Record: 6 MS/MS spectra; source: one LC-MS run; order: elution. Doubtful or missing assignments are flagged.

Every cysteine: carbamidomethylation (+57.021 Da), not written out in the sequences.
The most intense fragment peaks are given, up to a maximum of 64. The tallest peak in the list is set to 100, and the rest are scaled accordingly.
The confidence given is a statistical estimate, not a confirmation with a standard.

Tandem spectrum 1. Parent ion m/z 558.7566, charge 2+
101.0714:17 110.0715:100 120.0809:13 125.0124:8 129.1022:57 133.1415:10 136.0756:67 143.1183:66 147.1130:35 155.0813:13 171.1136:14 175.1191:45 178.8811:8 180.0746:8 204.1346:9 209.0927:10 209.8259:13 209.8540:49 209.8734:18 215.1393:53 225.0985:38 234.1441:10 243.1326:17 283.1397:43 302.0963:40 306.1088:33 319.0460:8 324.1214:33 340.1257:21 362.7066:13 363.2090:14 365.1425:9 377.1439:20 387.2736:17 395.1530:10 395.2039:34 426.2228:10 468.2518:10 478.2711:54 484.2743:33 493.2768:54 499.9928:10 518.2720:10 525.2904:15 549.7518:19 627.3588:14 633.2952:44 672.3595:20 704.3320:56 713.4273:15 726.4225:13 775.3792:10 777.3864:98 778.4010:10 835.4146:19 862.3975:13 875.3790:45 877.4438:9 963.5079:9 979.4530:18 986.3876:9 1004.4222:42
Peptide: HSDPLGDYGR (confidence 60%)
Fragment ions: 110.0715 is immonium H, 136.0756 is immonium Y, 175.1191 is y1, 225.0985 is b2, 340.1257 is b3, 395.2039 is y3, 549.7518 is precursor-H2O++, 777.3864 is y7, 979.4530 is y9

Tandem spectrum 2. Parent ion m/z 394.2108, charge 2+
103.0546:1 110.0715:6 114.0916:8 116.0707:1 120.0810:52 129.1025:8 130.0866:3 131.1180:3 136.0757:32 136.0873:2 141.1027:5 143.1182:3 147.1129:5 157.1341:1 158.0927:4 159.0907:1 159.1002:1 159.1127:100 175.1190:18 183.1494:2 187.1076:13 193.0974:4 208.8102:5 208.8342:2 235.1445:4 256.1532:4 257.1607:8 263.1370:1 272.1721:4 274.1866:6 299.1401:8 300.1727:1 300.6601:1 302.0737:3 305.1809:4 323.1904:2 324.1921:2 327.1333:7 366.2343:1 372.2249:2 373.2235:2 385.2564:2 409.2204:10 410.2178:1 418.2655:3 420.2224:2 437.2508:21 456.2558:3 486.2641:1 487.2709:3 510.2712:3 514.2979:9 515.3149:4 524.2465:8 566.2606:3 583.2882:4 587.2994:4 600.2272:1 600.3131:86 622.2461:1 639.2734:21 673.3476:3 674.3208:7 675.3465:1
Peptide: LSAM[+15.9949]PPR (confidence 50%)
Fragment ions: 158.0927 is y1-NH3, 175.1190 is y1, 272.1721 is y2, 587.2994 is y5, 674.3208 is y6

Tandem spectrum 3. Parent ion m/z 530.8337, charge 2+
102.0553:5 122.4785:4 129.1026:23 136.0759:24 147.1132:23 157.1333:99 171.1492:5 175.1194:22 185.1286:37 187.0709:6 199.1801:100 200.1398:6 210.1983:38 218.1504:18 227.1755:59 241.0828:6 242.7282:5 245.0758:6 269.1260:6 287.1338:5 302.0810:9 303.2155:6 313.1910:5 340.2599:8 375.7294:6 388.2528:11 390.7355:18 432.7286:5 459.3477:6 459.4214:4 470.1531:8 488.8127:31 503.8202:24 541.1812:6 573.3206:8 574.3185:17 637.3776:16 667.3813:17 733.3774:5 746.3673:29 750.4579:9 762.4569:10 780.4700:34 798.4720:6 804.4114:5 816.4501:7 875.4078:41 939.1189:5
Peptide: no peptide assigned

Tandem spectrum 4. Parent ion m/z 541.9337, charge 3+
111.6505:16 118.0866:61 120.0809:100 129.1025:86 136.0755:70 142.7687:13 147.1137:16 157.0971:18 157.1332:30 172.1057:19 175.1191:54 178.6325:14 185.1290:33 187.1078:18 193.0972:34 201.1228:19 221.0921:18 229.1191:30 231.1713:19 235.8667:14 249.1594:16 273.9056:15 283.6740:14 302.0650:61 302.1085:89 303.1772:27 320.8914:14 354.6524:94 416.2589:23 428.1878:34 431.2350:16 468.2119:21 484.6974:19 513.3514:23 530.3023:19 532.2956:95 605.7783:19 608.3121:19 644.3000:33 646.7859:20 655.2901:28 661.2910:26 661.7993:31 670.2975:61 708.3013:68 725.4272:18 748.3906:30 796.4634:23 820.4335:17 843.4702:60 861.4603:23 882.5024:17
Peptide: no confident match

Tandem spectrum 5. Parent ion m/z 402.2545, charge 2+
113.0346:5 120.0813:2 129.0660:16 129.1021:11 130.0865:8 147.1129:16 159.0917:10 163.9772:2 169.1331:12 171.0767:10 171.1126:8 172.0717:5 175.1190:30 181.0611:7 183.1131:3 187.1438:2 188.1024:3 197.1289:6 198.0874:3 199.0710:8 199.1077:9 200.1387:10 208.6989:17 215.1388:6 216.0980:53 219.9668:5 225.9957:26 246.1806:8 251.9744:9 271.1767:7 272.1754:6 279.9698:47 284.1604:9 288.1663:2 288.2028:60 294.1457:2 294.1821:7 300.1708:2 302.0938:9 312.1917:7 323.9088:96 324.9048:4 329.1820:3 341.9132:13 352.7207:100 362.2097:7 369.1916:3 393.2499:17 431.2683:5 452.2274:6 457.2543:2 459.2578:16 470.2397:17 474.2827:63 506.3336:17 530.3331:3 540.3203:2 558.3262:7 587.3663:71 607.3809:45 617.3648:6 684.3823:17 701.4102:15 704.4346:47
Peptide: unassigned

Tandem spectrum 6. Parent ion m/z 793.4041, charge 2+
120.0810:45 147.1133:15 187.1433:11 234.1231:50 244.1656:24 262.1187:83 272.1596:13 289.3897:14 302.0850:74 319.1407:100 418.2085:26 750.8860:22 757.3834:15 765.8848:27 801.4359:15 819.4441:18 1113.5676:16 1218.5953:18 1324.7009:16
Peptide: unassigned

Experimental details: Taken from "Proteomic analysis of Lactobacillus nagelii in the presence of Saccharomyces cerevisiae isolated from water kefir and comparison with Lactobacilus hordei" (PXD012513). Cultures TCA-precipitated, acetone washed, urea lysis with glass-bead disruption, DTT reduction, chloroacetamide alkylation, trypsin digestion, C18 desalting; nanoLC C18 120 min gradient on Q Exactive HF, data-dependent HCD, label-free. Sample details: organism: Liquorilactobacillus hordei; strain: TMW 1.1822; material: whole culture cells; treatment: none (single culture); time: 10 hour; medium: water kefir medium. The proteins underwent trypsin digestion. The measurements used Q Exactive HF as the mass spectrometer and HCD for fragmentation.